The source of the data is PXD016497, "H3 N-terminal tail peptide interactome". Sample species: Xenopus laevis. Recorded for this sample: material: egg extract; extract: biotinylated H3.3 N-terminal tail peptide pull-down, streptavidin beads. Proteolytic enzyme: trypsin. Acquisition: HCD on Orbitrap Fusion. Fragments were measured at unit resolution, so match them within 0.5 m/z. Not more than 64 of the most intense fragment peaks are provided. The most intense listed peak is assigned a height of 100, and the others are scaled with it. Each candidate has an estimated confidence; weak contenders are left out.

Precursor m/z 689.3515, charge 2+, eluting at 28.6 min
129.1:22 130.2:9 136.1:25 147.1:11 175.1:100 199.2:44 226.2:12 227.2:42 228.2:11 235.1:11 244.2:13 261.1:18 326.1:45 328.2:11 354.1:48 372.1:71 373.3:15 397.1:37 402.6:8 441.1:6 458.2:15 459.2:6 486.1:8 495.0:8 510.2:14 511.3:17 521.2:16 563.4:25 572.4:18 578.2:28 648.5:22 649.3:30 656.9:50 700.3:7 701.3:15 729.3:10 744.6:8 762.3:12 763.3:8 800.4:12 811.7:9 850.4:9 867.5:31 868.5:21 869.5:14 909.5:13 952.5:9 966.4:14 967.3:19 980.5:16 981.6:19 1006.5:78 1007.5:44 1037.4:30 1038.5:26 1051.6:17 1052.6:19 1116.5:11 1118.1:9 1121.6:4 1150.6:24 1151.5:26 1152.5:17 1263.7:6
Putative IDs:
- AYHPFIAGPYNK (99%)
Precursor error: +0.5 ppm | Cleavages seen: 9 of 11 | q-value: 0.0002 | Stretches of unproven order: A1-Y2, P9-Y10
Interpreted peaks:
129.1 y1-H2O
136.1 Y immonium
147.1 y1
235.1 b2
261.1 y2
354.1 b3-H2O
372.1 b3
373.3 b3 iso1
441.1 a4
521.2 y4
572.4 y10(2+)
578.2 y5
649.3 y6
729.3 b6
762.3 y7
800.4 b7
909.5 y8
1006.5 y9
1007.5 y9 iso1